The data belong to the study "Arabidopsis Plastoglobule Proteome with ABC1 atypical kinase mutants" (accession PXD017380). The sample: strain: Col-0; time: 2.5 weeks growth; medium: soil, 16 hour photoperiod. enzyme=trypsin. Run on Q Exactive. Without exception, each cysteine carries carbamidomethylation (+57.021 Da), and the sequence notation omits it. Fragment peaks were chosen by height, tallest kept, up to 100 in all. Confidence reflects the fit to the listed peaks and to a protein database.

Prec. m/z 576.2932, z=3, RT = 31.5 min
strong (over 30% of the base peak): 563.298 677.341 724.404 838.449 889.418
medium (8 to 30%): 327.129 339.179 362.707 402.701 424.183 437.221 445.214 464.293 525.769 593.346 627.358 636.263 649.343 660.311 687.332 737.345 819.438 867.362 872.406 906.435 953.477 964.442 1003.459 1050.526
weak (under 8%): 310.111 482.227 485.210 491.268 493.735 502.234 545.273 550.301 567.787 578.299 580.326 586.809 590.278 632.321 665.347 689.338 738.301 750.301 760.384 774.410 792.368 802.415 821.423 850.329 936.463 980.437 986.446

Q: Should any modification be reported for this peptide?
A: No, none to report.

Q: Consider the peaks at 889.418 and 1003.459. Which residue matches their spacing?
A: The residue mass of asparagine (N) is 114.043, which matches the gap of 114.041.

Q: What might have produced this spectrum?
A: PRPPDNPDNPYGFLK
Assignment confidence: near certain, 99%

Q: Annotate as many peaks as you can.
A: internal-PDN (327.129); y6 2+ (362.707); internal-PPDN (424.183); b8 2+ (445.214); y4 (464.293); b9 2+ (502.234); y9 2+ (525.769); b5 (563.298); internal-PYGFL (578.299); y5 (627.358); internal-PPDNPD (636.263); a6 (649.343); b6-NH3 (660.311); b6 (677.341); y6 (724.404); y13 2+ (737.345); y7-NH3 (821.423); y7 (838.449); b8-NH3 (872.406); b8 (889.418); y8-NH3 (936.463); y8 (953.477); b9-NH3 (986.446); b9 (1003.459); y9 (1050.526)

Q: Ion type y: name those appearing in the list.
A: y4, y5, y6, y7, y8, y9 and y13.

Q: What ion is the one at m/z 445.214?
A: It is b8 2+ at m/z 445.214: the first 8 residues (PRPPDNPD), charge 2+.